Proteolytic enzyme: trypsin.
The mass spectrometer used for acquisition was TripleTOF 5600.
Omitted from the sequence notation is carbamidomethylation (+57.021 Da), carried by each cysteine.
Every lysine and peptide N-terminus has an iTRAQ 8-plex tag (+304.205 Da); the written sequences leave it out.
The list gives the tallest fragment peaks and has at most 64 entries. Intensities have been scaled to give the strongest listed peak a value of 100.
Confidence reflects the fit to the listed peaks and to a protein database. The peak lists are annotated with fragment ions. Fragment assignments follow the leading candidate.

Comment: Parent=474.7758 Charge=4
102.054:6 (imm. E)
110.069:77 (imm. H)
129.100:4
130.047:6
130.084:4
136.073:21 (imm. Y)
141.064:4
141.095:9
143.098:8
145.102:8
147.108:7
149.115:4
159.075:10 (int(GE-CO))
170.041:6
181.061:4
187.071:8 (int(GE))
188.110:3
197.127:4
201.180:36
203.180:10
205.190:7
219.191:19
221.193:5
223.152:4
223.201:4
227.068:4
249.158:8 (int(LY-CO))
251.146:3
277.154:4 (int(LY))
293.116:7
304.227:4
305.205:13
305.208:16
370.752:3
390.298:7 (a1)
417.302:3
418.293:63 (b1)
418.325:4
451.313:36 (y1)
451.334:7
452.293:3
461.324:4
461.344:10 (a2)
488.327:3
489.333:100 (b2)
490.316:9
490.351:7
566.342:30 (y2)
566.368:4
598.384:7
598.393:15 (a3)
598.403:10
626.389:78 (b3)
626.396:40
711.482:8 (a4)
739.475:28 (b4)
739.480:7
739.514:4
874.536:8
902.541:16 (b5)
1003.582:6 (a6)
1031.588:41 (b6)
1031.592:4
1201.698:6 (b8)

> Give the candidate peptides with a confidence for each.
#1 LAHLYEIGEDK (high)

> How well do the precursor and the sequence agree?
Calc. m/z 474.7726, error +6.7 ppm.